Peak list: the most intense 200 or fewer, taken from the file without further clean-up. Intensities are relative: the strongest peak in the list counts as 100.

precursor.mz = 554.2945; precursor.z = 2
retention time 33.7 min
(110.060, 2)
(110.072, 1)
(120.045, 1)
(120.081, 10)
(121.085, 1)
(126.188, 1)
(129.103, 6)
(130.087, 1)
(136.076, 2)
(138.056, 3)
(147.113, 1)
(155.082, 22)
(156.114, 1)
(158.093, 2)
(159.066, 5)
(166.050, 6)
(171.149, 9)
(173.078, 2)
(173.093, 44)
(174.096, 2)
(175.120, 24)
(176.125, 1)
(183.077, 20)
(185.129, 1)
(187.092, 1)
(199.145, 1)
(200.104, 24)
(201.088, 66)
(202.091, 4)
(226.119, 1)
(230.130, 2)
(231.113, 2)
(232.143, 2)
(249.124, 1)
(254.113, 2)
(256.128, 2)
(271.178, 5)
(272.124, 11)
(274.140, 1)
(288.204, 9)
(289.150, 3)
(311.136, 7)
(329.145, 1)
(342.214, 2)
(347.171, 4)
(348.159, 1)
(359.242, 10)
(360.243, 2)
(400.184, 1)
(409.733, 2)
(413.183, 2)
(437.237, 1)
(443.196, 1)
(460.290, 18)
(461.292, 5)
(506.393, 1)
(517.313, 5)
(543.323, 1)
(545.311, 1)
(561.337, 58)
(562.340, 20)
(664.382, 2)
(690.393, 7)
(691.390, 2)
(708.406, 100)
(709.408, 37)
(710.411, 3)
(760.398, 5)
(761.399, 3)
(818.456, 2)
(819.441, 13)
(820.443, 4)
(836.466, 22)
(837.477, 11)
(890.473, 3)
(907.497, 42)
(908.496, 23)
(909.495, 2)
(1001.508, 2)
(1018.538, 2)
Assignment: AEAQFTTALR (very strong, 99%)
Modified residues: none; Calculated mass: 1106.5720 Da; Precursor error: +2.2 ppm; Cleavages seen: 8 of 9; From protein: MAU2 chromatid cohesion factor homolog (MAU2, Q9Y6X3); Protein positions: 398-407; Observed mass: 1106.574 Da; Order not shown by the fragments: A1-E2
Matched peaks: 120.08 (imm. F), 121.09 (imm. F 13C), 158.09 (y1-NH3), 173.09 (a2), 174.10 (a2 13C), 175.12 (y1), 176.13 (y1 13C), 183.08 (b2-H2O), 185.13 (int AL), 200.10 (int AQ), 201.09 (b2), 202.09 (b2 13C), 231.11 (int FT-H2O), 249.12 (int FT), 254.11 (b3-H2O), 256.13 (int TTA-H2O), 271.18 (y2-NH3), 272.12 (b3), 274.14 (int TTA), 288.20 (y2), 311.14 (int EAQ-H2O), 329.15 (int EAQ), 342.21 (y3-NH3), 347.17 (int AQF), 359.24 (y3), 360.24 (y3 13C), 400.18 (b4), 409.73 (y7-H2O++), 460.29 (y4), 461.29 (y4 13C), 543.32 (y5-H2O), 561.34 (y5), 562.34 (y5 13C), 690.39 (y6-H2O), 708.41 (y6), 709.41 (y6 13C), 710.41 (y6 13C2), 818.46 (y7-H2O), 819.44 (y7-NH3), 820.44 (y7-NH3 13C), 836.47 (y7), 890.47 (y8-NH3), 907.50 (y8), 908.50 (y8 13C), 909.50 (y8 13C2), 1018.54 (y9-H2O)

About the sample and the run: The specimen is from Homo sapiens. Fragmentation technique: HCD.